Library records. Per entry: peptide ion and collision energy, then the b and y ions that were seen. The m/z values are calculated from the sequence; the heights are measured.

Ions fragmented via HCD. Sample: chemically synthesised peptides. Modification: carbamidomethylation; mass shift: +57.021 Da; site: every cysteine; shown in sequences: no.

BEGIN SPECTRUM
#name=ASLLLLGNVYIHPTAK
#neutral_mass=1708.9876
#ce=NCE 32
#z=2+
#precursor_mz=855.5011
Ion m/z       norm. int. %  assignment
=========================================
147.113       4             y1
159.076       3             b2
218.150       8             y2
272.160       41            b3
319.198       8             y3
385.245       52            b4
416.250       60            y4
498.329       25            b5
550.298       2             y10^2
553.309       35            y5
611.413       4             b6
663.382       3             y12^2
666.393       13            y6
782.477       1             b8
829.457       29            y7
881.545       4             b9
928.525       12            y8
1042.568      16            y9
1044.609      2             b10
1099.589      100           y10
1212.674      66            y11
1294.752      4             b12
1325.758      37            y12
1438.842      6             y13
END SPECTRUM

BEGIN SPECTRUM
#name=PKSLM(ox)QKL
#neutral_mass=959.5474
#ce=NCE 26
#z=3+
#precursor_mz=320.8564
Ion m/z       norm. int. %  assignment
=========================================
132.102       68            y1
213.639       2             b4^2
226.155       64            b2
260.197       51            y2
268.149       6             y4^2
287.157       4             b5^2
313.187       36            b3
324.691       4             y5^2
351.186       23            b6^2
368.207       4             y6^2
388.255       34            y3
415.234       30            b7^2
426.271       21            b4
432.255       100           y7^2
535.291       45            y4
573.307       11            b5
648.375       9             y5
701.365       17            b6
735.407       17            y6
END SPECTRUM

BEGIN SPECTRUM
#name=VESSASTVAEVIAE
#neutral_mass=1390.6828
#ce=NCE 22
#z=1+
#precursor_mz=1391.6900
Ion m/z       norm. int. %  assignment
=========================================
474.219       2             b5
631.330       6             y6
662.299       7             b7
730.398       4             y7
761.368       36            b8
831.446       3             y8
832.405       26            b9
961.447       65            b10
1060.516      100           b11
1173.600      78            b12
1244.637      40            b13
END SPECTRUM

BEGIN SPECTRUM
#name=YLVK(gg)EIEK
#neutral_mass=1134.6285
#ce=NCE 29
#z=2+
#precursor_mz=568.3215
Ion m/z       norm. int. %  assignment
=========================================
147.113       10            y1
276.155       6             y2
277.155       46            b2
376.223       3             b3
380.714       1             y5^2
389.239       6             y3
430.248       18            y6^2
430.747       6             b6^2
486.790       9             y7^2
518.282       12            y4
618.361       2             b4
747.404       2             b5
760.420       48            y5
859.488       100           y6
860.488       34            b6
972.572       18            y7
989.530       3             b7
END SPECTRUM

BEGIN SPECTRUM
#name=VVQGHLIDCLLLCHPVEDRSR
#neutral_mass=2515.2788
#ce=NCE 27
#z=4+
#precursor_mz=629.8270
Ion m/z       norm. int. %  assignment
=========================================
175.119       5             y1
199.144       23            b2
209.630       5             y3^2
267.143       15            y4^2
327.203       5             b3
418.252       5             y3
423.544       8             y10^3
429.725       13            y7^2
461.238       10            y11^3
498.254       21            y8^2
511.758       15            b9^2
552.277       5             y13^3
568.300       13            b10^2
578.270       56            y9^2
590.619       3             y14^3
624.842       3             b11^2
634.367       8             b6
634.812       100           y10^2
691.354       90            y11^2
711.695       13            y17^3
730.702       33            y18^3
747.451       5             b7
747.896       21            y12^2
761.390       15            y6
773.388       49            y19^3
806.411       26            y20^3
827.911       10            y13^2
829.929       5             b14^2
862.478       10            b8
885.425       23            y14^2
941.967       13            y15^2
992.511       5             b17^2
998.509       5             y16^2
1022.509      21            b9
1135.593      18            b10
1248.677      5             b11
END SPECTRUM